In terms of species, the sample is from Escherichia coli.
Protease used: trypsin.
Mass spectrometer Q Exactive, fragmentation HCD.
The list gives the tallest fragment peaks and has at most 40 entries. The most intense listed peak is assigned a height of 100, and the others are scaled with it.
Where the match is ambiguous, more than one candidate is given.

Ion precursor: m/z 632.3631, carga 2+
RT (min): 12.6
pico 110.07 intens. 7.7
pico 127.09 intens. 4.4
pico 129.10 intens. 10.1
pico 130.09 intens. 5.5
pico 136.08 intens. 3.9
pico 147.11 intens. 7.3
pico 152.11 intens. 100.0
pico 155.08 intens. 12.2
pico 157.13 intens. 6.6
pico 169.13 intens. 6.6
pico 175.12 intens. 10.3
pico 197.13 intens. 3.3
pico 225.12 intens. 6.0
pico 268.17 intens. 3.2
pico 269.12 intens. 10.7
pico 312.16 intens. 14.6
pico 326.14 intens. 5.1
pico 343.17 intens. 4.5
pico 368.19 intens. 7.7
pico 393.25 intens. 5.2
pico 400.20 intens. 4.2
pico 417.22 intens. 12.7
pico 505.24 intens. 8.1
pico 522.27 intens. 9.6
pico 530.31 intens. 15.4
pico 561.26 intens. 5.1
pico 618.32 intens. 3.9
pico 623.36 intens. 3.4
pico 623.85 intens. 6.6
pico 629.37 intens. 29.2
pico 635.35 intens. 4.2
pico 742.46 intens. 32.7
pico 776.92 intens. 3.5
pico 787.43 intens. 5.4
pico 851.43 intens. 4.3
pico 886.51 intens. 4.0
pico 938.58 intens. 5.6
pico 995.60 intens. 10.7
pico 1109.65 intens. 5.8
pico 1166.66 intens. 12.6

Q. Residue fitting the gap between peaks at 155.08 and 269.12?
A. For a gap of 114.04, the match is asparagine (N), with residue mass 114.04.

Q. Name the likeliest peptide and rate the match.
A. PGNGK[+68.0262]IVINQR
Assignment confidence: 90%

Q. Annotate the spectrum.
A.
  127.09 a2
  155.08 b2
  175.12 y1
  269.12 b3
  326.14 b4
  368.19 internal NGK[+68.0262]
  400.20 y3-17
  417.22 y3
  505.24 b5-17
  522.27 b5
  530.31 y4
  618.32 b6-17
  623.36 precursor-18(2+)
  623.85 precursor-17(2+)
  629.37 y5
  635.35 b6
  742.46 y6
  938.58 y7
  995.60 y8
  1109.65 y9
  1166.66 y10

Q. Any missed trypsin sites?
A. Zero missed sites.